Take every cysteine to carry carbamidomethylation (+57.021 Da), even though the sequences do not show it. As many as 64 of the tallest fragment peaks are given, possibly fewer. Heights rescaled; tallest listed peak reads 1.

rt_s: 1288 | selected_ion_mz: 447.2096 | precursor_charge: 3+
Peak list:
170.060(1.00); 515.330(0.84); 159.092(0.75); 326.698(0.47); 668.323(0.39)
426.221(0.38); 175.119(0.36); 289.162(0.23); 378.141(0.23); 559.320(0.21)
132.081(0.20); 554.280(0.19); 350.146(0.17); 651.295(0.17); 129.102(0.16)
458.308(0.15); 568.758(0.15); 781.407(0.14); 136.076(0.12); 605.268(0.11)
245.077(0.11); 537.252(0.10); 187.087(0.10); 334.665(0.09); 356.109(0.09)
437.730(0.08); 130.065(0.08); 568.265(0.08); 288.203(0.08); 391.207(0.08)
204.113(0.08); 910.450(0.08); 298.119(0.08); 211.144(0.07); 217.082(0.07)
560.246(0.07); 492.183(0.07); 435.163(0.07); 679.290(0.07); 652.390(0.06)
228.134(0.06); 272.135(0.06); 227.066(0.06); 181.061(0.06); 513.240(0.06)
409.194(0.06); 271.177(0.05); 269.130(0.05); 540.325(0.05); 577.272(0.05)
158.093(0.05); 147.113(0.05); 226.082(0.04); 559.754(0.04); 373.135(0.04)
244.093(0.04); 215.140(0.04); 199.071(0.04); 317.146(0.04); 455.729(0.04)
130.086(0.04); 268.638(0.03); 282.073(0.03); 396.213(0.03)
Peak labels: 175.119 = y1 +R | 289.162 = y2 +N | 426.221 = y3 +H | 554.280 = y4 +Q | 668.323 = y5 +N | 334.665 = y5++ | 781.407 = y6 +L | 391.207 = y6++ | 910.450 = y7 +E | 455.729 = y7++ | 513.240 = y8++ +D | 577.272 = y9++ +Q | 158.093 = y1-NH3 | 272.135 = y2-NH3 | 409.194 = y3-NH3 | 537.252 = y4-NH3 | 269.130 = y4-NH3++ | 651.295 = y5-NH3 | 568.265 = y9-H2O++ | 568.758 = y9-NH3++ | 298.119 = b2-NH3 | 373.135 = internal QDE | 159.092 = immonium W
Peptide: WQDELNQHNR [very strong, 99%]
Mods: none | Calculated mass: 1338.6065 Da | Mass error: +0.3 ppm | Explained intensity: 40% | Measured neutral mass: 1338.607 Da | Stretches of unproven order: none

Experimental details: The sample was prepared from Homo sapiens. Sample details: clinical group: histologically normal; time: adult; material: CD4+ T cells; extract: basic reversed-phase peptide fractionation; method: basic reversed-phase fractionation, LTQ Orbitrap Elite; fraction: 22. Cleaved with trypsin. Dissociation method: HCD.